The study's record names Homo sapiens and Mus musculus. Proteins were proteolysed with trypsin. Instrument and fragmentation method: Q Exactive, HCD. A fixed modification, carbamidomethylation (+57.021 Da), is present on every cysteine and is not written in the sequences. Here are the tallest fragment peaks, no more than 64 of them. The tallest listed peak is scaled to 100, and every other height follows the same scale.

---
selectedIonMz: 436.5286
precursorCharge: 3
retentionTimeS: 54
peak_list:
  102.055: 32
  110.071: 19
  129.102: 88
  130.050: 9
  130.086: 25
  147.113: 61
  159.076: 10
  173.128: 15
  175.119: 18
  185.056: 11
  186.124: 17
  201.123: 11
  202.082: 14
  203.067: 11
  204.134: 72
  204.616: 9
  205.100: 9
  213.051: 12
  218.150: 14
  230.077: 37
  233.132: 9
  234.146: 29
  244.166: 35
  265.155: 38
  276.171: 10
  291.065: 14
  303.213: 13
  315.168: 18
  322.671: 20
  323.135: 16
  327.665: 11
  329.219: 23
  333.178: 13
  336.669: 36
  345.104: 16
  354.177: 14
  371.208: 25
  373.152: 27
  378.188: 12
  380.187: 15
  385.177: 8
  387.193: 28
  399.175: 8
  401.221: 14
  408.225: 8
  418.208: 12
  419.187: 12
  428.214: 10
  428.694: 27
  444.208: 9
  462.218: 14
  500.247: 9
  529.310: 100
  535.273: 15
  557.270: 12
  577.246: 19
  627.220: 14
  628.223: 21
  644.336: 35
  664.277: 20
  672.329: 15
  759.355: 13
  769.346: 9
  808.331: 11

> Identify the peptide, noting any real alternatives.
KGNAEGSSDEEGK, probability 99%

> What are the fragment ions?
102.055 [E immonium] | 129.102 [y1-H2O] | 130.086 [y1-NH3] | 147.113 [y1] | 186.124 [b2] | 204.134 [y2] | 315.168 [y3-H2O] | 333.178 [y3] | 354.177 [b4-NH3] | 371.208 [b4] | 444.208 [y4-H2O] | 462.218 [y4] | 500.247 [b5] | 557.270 [b6] | 577.246 [y5] | 664.277 [y6] | 808.331 [y8]